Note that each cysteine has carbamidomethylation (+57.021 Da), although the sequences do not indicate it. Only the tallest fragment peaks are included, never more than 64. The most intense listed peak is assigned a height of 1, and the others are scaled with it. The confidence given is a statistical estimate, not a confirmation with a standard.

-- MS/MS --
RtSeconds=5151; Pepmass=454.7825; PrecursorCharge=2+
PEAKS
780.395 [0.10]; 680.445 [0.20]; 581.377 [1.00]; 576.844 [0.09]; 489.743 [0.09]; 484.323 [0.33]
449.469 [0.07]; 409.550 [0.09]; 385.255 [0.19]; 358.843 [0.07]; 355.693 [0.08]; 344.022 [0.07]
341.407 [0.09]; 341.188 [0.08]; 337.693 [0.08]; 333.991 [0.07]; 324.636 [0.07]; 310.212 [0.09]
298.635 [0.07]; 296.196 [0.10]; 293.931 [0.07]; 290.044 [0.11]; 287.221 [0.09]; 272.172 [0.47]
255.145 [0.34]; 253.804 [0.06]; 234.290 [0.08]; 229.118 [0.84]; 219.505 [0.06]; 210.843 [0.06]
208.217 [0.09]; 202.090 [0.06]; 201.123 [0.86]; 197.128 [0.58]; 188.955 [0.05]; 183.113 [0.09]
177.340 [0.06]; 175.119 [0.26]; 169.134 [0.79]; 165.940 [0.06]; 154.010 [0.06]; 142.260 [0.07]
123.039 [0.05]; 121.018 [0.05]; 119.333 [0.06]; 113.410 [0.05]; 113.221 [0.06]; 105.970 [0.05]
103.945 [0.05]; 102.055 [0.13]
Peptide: VEVPVIPR
Match confidence: confident, 99%
Other possibilities: -
Mods: none; Formula: C42H73N11O11; Theoretical neutral mass: 907.5491 Da; Share of listed intensity explained: 71%; Species: Mytilus galloprovincialis; Order not fixed by the main ion series: V1-E2
Peak annotations: 102.055 imm(E); 169.134 VP-CO internal; 175.119 y1; 197.128 VP internal; 201.123 a2; 229.118 b2; 255.145 y2-NH3; 272.172 y2; 296.196 VPV internal; 310.212 PVI internal; 385.255 y3; 484.323 y4; 581.377 y5; 680.445 y6

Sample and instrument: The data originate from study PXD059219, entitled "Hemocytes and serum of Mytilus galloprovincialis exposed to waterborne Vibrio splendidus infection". Species sampled: Mytilus galloprovincialis. Conditions of this sample: run type: fraction series; material: hemocytes; tmt mix: 5 control and 5 Vibrio splendidus infected pools; fraction: high pH fraction 2. Proteins were subjected to digestion with trypsin. The instrument used was LTQ Orbitrap Elite.